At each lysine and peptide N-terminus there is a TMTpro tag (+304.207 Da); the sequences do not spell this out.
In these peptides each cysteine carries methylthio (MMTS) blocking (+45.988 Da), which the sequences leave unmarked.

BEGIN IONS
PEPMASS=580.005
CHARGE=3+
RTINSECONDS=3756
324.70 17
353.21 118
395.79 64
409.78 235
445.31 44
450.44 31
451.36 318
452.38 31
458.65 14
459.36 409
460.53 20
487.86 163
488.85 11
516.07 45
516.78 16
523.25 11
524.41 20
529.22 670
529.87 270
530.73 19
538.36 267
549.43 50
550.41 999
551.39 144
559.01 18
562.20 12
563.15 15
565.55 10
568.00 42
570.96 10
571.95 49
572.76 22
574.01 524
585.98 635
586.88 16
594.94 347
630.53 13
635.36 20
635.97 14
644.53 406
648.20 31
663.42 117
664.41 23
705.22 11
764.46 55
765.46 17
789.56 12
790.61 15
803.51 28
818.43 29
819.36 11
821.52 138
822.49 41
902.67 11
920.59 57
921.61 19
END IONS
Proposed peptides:
1) CGHGIVGTIVK (very strong)
Molecular formula: C64[13C]14H134N16[15N]4O19S2 | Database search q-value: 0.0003 | Organism: Homo sapiens | Residues the ladder does not order: C1-H3
Identified fragments: b4(2+) = 353.21, b5(2+) = 409.78, y1 = 451.36, y1 iso1 = 452.38, b6(2+) = 459.36, b7(2+) = 487.86, b8-H2O(2+) = 529.22, b8(2+) = 538.36, y2 = 550.41, y2 iso1 = 551.39, precursor-H2O(3+) = 574.01, b9-H2O(2+) = 585.98, b9(2+) = 594.94, b10(2+) = 644.53, b3 = 648.20, y3 = 663.42, y3 iso1 = 664.41, y4 = 764.46, y4 iso1 = 765.46, y5-H2O = 803.51, b5 = 818.43, b5 iso1 = 819.36, y5 = 821.52, y5 iso1 = 822.49, y6 = 920.59, y6 iso1 = 921.61

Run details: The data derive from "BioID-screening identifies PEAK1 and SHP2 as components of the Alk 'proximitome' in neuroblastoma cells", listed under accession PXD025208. The sample was sourced from Homo sapiens. Conditions of this sample: strain: neuroblastoma cell line expressing inducible ALK-BirA*; material: cells; extract: streptavidin pull-down of biotinylated proteins. Proteins were cut into peptides with trypsin. For these measurements the instrument was Orbitrap Fusion Lumos and fragmentation was done by CID. Fragment masses are of low resolution, good to about 0.5 m/z.